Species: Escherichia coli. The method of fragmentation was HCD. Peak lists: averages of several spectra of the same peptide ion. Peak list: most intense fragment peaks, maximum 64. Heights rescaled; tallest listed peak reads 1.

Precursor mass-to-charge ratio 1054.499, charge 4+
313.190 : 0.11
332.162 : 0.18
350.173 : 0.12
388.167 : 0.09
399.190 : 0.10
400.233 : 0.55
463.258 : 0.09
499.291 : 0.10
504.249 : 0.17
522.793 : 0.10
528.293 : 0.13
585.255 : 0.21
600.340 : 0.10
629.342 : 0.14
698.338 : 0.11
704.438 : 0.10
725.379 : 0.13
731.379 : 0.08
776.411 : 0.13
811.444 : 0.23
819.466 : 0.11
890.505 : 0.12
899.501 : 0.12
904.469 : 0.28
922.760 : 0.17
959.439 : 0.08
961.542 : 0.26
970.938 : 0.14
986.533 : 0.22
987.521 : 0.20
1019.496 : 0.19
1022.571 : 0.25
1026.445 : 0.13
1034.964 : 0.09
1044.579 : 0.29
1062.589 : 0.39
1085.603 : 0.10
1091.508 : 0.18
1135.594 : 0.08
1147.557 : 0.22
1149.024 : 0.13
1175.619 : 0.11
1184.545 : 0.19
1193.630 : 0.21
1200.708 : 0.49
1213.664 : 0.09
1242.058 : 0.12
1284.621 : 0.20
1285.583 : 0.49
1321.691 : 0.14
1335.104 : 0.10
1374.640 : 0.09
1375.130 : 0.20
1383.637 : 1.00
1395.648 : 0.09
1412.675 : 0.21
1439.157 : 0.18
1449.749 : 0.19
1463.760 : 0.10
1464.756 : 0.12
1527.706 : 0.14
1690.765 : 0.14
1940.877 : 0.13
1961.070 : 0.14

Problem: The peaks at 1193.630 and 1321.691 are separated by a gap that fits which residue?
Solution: The difference is 128.061, which corresponds to glutamine (Q), residue mass 128.059.

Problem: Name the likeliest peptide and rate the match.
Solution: {"VSYIKLDAATMQQPVSDADIQSYYDQHQDQFTQPQR": 0.99}

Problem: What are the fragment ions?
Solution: b3-H2O at 332.162, b3 at 350.173, int. MQQ at 388.167, int. PVSD at 399.190, y3 at 400.233, b4 at 463.258, b10-H2O++ at 522.793, y4 at 528.293, int. PVSDAD at 585.255, y5 at 629.342, b6 at 704.438, b13++ at 725.379, y6 at 776.411, b7 at 819.466, b8 at 890.505, y7 at 904.469, y23+++ at 922.760, b9 at 961.542, y15++ at 970.938, y8 at 1019.496, y16-NH3++ at 1026.445, y16++ at 1034.964, b10-H2O at 1044.579, b10 at 1062.589, y17++ at 1091.508, y9 at 1147.557, y18++ at 1149.024, b11-H2O at 1175.619, y19++ at 1184.545, b11 at 1193.630, y20++ at 1242.058, y10 at 1284.621, b12 at 1321.691, y22++ at 1335.104, y23-NH3++ at 1375.130, y23++ at 1383.637, y11-NH3 at 1395.648, y11 at 1412.675, y24-NH3++ at 1439.157, b13 at 1449.749, y12 at 1527.706, y13 at 1690.765, y15 at 1940.877

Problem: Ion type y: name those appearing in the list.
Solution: y3, y4, y5, y6, y7, y8, y9, y10, y11, y12, y13, y15, y16, y17, y18, y19, y20, y22 and y23.

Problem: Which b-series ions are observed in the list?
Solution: b3, b4, b6, b7, b8, b9, b10, b11, b12 and b13.

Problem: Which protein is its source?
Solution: Periplasmic chaperone PpiD (ppiD, P0ADY1), residues 233 to 268.